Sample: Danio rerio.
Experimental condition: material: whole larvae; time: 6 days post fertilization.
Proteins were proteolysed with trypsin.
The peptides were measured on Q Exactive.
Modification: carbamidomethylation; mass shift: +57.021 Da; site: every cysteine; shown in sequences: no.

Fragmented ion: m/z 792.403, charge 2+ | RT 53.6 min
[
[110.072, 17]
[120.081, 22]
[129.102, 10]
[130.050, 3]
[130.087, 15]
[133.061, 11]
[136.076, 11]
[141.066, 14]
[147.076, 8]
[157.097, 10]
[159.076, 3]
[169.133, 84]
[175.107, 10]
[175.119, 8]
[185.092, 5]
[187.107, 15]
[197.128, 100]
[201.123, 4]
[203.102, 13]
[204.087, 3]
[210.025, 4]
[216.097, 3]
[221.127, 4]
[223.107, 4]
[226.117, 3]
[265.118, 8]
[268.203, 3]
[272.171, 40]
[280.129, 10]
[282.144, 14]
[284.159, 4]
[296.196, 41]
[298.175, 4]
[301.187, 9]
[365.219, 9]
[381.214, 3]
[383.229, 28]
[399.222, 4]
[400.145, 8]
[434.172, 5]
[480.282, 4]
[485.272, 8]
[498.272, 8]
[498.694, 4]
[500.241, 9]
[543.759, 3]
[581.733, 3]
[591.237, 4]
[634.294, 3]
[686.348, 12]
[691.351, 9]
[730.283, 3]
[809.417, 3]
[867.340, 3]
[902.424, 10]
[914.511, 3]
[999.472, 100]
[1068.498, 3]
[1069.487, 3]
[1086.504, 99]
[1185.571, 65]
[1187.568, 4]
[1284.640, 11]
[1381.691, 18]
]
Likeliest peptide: TTPVVSPSETSPEPR
Reliability: confident, 99%
Elemental formula: C67H110N18O26
Calculated monoisotopic mass: 1582.7839 Da
Backbone bonds with an ion: 10 of 14
Neutral mass: 1582.791 Da
Residues the ladder does not order: S8-E9, T10-S11, P12-E13
Ion assignments: 169.13 -> int(PV-CO), 175.11 -> a2, 175.12 -> y1, 185.09 -> b2-H2O, 187.11 -> int(VS), 197.13 -> int(PV), 203.10 -> b2, 272.17 -> y2, 282.14 -> b3-H2O, 284.16 -> int(VSP), 296.20 -> int(PVV), 298.18 -> int(TPV), 381.21 -> b4-H2O, 383.23 -> int(PVVS), 399.22 -> b4, 480.28 -> b5-H2O, 498.27 -> y4, 500.24 -> y9²⁺, 543.76 -> y10²⁺, 686.35 -> y6, 691.35 -> y13²⁺, 902.42 -> y8, 999.47 -> y9, 1068.50 -> y10-H2O, 1069.49 -> y10-NH3, 1086.50 -> y10, 1185.57 -> y11, 1284.64 -> y12, 1381.69 -> y13